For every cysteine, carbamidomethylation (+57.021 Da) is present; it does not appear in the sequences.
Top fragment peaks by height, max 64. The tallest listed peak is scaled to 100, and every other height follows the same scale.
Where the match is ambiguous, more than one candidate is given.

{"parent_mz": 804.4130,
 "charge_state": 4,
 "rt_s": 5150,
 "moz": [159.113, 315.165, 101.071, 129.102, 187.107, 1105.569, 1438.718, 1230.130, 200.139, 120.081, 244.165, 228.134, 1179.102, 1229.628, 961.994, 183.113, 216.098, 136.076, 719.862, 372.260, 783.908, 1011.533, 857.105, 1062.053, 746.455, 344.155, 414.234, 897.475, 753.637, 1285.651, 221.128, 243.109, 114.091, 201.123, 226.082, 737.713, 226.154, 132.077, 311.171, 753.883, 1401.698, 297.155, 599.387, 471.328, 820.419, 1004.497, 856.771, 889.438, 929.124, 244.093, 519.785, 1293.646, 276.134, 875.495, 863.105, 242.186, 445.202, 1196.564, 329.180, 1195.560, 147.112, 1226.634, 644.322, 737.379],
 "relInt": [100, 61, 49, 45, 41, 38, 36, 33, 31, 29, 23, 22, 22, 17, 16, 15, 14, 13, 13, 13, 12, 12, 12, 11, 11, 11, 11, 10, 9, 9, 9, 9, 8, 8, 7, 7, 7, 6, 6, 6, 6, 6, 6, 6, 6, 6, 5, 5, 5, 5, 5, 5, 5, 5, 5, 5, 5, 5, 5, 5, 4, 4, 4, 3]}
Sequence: SVQVTNQTFSTVENLKPDTSYEFQVKPK (firm)
Calculated mass: 3213.6194 Da; Error: +1.1 ppm; Matched intensity: 88%; Bonds covered: 22 of 27; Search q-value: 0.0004; From protein: ABI family member 3 binding protein (ABI3BP, A0A3Q2KRV3); Residues: 1520-1547; Organism: Equus caballus; Order not fixed by the main ion series: S1-V2, T5-N6, N14-L15, P17-D18, T19-S20
Matched peaks: 101.07 is immonium Q, 120.08 is immonium F, 129.10 is y(1)-H2O, 136.08 is immonium Y, 147.11 is y(1), 159.11 is a(2), 183.11 is internal VT-H2O, 187.11 is b(2), 200.14 is internal VQ-CO, 201.12 is internal VT, 216.10 is internal TN, 226.08 is internal EN-H2O, 226.15 is y(2)-H2O, 228.13 is internal VQ, 242.19 is internal LK, 243.11 is internal NQ, 244.09 is internal EN, 244.17 is y(2), 276.13 is internal FQ, 297.16 is b(3)-H2O, 311.17 is internal QVT-H2O, 315.17 is b(3), 329.18 is internal QVT, 344.16 is internal TNQ, 372.26 is y(3), 414.23 is b(4), 445.20 is internal TNQT, 471.33 is y(4), 519.79 is y(8)^2, 599.39 is y(5), 719.86 is y(12)^2, 737.38 is y(19)^3, 737.71 is y(19)^3 13C, 746.46 is y(6), 783.91 is y(13)^2, 875.50 is y(7), 897.48 is y(15)^2, 961.99 is y(16)^2, 1011.53 is y(17)^2, 1062.05 is y(18)^2, 1105.57 is y(19)^2, 1179.10 is y(20)^2, 1226.63 is y(10), 1229.63 is y(21)^2, 1230.13 is y(21)^2 13C, 1293.65 is y(22)^2, 1438.72 is y(12)

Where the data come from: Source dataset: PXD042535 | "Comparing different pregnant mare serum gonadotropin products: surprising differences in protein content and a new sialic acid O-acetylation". Species of origin: Equus caballus. Sample conditions: material: pregnant mare serum gonadotropin product; product: company D. Digestion enzyme: trypsin. Acquisition was done on Q Exactive.